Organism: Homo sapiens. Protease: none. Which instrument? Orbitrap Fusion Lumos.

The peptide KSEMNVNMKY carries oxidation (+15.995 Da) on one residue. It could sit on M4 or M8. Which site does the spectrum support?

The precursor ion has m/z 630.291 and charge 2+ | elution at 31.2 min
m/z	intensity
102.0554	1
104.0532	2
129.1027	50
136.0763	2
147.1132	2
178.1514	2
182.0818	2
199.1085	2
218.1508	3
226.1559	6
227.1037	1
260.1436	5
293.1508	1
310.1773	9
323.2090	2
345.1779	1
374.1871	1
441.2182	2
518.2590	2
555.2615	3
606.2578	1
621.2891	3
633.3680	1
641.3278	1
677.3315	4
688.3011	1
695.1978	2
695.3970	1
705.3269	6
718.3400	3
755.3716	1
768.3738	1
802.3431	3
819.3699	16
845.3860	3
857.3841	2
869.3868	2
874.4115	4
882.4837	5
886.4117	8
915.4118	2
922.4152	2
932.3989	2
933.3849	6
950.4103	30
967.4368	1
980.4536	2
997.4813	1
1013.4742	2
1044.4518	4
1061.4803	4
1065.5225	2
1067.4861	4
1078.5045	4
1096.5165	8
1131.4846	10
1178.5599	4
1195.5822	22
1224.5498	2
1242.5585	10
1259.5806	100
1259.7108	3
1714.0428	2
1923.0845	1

M4 is the site: KSEM(ox)NVNMKY. On the basis of y4 at 555.2615, b6 at 705.3269 and b7 at 819.3699, the site that fits is M4, not M8.

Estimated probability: 99%
Ions assigned: immonium E 102.0554, immonium M 104.0532, immonium Y 136.0763, y1 182.0818, b2-NH3 199.1085, y2-NH3 293.1508, y2 310.1773, b3 345.1779, int(NMK) 374.1871, y3 441.2182, y4 555.2615, b5 606.2578, precursor-H2O++ 621.2891, b6-CH4SO 641.3278, a6 677.3315, b6-NH3 688.3011, b6 705.3269, b7-CH4SO 755.3716, y6 768.3738, b7-NH3 802.3431, b7 819.3699, b8-CH4SO 886.4117, y7 915.4118, a8 922.4152, b8-H2O 932.3989, b8-NH3 933.3849, b8 950.4103, y8-CH4SO 980.4536, y8 1044.4518, b9-NH3 1061.4803, y9-CH4SO 1067.4861, b9 1078.5045, y9 1131.4846, precursor 1259.5806